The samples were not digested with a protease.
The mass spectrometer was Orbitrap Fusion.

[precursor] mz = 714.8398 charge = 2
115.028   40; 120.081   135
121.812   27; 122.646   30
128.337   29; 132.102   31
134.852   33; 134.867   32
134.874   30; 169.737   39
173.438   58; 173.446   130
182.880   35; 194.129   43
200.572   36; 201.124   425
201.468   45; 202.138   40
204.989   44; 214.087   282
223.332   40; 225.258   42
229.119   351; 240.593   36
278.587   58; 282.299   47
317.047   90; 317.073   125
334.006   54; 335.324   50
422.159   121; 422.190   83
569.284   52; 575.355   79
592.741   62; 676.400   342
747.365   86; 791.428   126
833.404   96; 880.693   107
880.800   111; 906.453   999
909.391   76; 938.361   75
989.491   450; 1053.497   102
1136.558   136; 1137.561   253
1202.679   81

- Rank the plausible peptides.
  VEFM[Oxidation]DDTSRSII
Confidence: 0.99
Could also be: none in contention

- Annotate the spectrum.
  y_8: 906.453
y_9-64: 989.491
a_2: 201.124
b_2: 229.119
y_6: 676.400
y_10-64: 1136.558
immonium F: 120.081
y_7: 791.428
y_9: 1053.497
y_5: 575.355
y_1: 132.102

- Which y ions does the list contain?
  y1, y5, y6, y7, y8 and y9.

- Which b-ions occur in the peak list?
  b2.

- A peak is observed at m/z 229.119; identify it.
  The peak at m/z 229.119 comes from b_2, that is, the first 2 residues (VE), charge 1+.

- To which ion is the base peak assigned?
  m/z 906.453, ion y_8, the last 8 residues (DDTSRSII), charge 1+.